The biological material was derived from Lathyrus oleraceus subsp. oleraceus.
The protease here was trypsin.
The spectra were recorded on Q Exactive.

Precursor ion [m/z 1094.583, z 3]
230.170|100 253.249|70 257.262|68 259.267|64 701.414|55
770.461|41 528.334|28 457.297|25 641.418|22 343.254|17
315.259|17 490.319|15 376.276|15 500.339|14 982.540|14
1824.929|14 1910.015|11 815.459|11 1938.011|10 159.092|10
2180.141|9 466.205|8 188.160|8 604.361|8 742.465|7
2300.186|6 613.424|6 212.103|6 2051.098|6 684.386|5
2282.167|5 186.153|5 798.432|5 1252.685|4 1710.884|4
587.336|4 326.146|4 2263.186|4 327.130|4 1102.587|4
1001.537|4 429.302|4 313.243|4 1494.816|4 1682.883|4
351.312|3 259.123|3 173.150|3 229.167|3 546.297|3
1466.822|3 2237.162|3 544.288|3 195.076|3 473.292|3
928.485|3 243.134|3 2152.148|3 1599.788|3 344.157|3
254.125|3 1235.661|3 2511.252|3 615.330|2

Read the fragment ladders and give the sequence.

A neutral mass of 3280.727 Da follows from the precursor at m/z 1094.583 with charge 3+.

y ladder, starting at 19.018 for water plus a proton, read from the C-terminus:
y1 376.276: +357.258 = K(+229.16)
y2 490.319: +114.043 = N
y3 604.361: +114.042 = N
y4 701.414: +97.053 = P
y5 815.459: +114.045 = N
y6 1001.537: +186.078 = W
y7 1102.587: +101.050 = T
y ion 2300.186: +1197.599 = an open gap
Last y ion to whole peptide (MH+): 981.55 = an open gap

b ions in order from the N-terminus, measured from a proton (1.007):
b1 343.254: +342.247 = L/I with the terminal +229.16
b2 457.297: +114.043 = N
b3 528.334: +71.037 = A
b4 641.418: +113.084 = L/I
b5 770.461: +129.043 = E
b7 982.540: +212.079 = perhaps D + P (order unknown)
b9 1252.685: +270.145 = perhaps N + R (order unknown)
b11 1494.816: +242.131 = perhaps E + L/I (order unknown)
b13 1710.884: +216.068 = perhaps D + T, or E + S (order unknown)
b ion 1824.929: +114.045 = maybe N, or G + G
b ion 1938.011: +113.082 = L/I
b ion 2051.098: +113.087 = L/I
b ion 2180.141: +129.043 = E

Partial sequence: [+229.1629]-LNALE{212.079}{270.145}{242.131}{216.068}{114.045}LLETWNPNNK[+229.1629]. Any L could be I.

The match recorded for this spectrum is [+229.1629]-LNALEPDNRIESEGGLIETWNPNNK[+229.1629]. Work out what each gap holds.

212.079 = PD (calculated 212.080)
270.145 = NR (calculated 270.144)
242.131 = IE (calculated 242.127)
216.068 = SE (calculated 216.075)
114.045 = GG (calculated 114.043)
Calculated mass 3280.709 Da; observed 3280.727 Da.

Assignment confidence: confident
Fragment assignments: 159.092 is immonium W, 212.103 is int. NP, 230.170 is cleaved tag, 243.134 is int. LE, 315.259 is a1, 326.146 is int. NPN, 327.130 is int. PDN, 343.254 is b1, 376.276 is y1, 429.302 is a2, 457.297 is b2, 473.292 is y2-NH3, 490.319 is y2, 500.339 is a3, 528.334 is b3, 587.336 is y3-NH3, 604.361 is y3, 613.424 is a4, 641.418 is b4, 684.386 is y4-NH3, 701.414 is y4, 742.465 is a5, 770.461 is b5, 798.432 is y5-NH3, 815.459 is y5, 982.540 is b7, 1001.537 is y6, 1102.587 is y7, 1235.661 is b9-NH3, 1252.685 is b9, 1466.822 is a11, 1494.816 is b11, 1682.883 is y13-H2O, 1710.884 is b13, 1824.929 is b15, 1910.015 is a16, 1938.011 is b16, 2051.098 is b17, 2152.148 is a18, 2180.141 is b18, 2263.186 is b19-H2O, 2282.167 is y18-H2O, 2300.186 is y18